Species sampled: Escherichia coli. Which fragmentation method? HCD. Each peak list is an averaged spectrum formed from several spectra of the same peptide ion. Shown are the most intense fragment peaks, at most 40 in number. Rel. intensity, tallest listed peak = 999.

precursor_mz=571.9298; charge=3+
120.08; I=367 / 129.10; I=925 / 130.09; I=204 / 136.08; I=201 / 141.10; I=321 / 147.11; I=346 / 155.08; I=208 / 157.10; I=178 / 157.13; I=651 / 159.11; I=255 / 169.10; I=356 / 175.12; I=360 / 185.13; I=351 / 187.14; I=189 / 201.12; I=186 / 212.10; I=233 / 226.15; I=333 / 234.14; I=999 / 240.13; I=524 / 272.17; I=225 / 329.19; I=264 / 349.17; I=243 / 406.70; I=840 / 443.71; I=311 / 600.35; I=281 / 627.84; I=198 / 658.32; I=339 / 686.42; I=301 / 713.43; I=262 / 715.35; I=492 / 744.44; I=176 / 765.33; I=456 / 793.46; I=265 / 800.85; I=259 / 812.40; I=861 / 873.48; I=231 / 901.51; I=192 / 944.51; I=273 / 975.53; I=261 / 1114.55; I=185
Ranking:
1. LASVDQFRDSMDN(deam)SK	fairly confident
Modifications: deamidation on N13
Elemental formula: C70H112N20O28S
Matched intensity: 34%
Cleavages seen: 5 of 14
Species: Escherichia coli
Ion assignments:
147.11 → y1
234.14 → y2
349.17 → y3
765.33 → y13^2
800.85 → y14^2
185.13 → b2
129.10 → y1-H2O
130.09 → y1-NH3
157.13 → a2
120.08 → imm(F)